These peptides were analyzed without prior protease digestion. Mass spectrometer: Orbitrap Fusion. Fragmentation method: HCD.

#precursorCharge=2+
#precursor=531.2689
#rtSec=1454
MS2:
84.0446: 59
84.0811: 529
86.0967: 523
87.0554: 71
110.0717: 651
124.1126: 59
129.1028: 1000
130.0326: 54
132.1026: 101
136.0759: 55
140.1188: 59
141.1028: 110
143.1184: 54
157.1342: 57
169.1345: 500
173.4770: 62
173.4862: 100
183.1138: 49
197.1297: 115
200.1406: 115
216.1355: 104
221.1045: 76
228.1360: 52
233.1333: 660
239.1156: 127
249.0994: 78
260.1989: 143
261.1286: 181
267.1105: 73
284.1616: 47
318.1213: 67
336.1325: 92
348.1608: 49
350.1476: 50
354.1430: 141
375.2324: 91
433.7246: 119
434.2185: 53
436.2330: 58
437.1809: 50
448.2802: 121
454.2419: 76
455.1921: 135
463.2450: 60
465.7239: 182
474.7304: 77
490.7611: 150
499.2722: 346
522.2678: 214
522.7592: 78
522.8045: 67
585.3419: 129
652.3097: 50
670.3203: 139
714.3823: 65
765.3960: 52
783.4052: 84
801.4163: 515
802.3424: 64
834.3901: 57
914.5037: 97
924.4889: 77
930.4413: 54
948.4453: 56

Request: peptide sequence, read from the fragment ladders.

Precursor m/z 531.2689 at 2+ works out to 1060.523 Da neutral mass.

Series: y; read from: C-terminus; start: water plus a proton (19.018):
y1 132.1026: +113.0848 = L/I
y2 260.1989: +128.0963 = K
y4 448.2802: +188.0813 = possibly G + M, or S + T
y5 585.3419: +137.0617 = H
y6 714.3823: +129.0404 = E
y7 801.4163: +87.0340 = S
y8 914.5037: +113.0874 = L/I
Beyond the last y ion, up to the whole peptide (MH+): 147.03 = M(+15.99)

b ions read from the N-terminal end; the starting point is a proton (1.007):
b2 261.1286: +260.1213 = possibly L/I + M(+15.99), or P + Y
b3 348.1608: +87.0322 = S
b ion 802.3424: +454.1816 = a gap that this step does not resolve
b ion 930.4413: +128.0989 = K
Taking water and the last b ion from MH+ leaves 113.08 = L/I

From these steps alone: M[+15.9949]LSEH{188.0813}KL. Leu and Ile weigh the same, so both are written L.

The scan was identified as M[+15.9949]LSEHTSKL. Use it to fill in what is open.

188.0813 Da is TS, whose residues add up to 188.080.
Total: 1060.522 Da calculated, 1060.523 Da from the precursor.

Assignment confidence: near certain
What each peak is: 84.0446 (imm. E-H2O) | 84.0811 (imm. K-NH3) | 86.0967 (imm. L/I) | 110.0717 (imm. H) | 132.1026 (y1+) | 197.1297 (b2-CH4SO+) | 216.1355 (internal SK) | 221.1045 (internal HT-H2O) | 233.1333 (a2+) | 239.1156 (internal HT) | 249.0994 (internal EH-H2O) | 260.1989 (y2+) | 261.1286 (b2+) | 267.1105 (internal EH) | 284.1616 (b3-CH4SO+) | 336.1325 (internal SEH-H2O) | 348.1608 (b3+) | 354.1430 (internal SEH) | 448.2802 (y4+) | 454.2419 (internal HTSK) | 455.1921 (internal SEHT) | 465.7239 (b8++) | 499.2722 (prec-CH4SO++) | 522.2678 (prec-H2O++) | 522.7592 (prec-NH3++) | 585.3419 (y5+) | 714.3823 (y6+) | 783.4052 (y7-H2O+) | 801.4163 (y7+) | 802.3424 (b7+) | 914.5037 (y8+) | 930.4413 (b8+)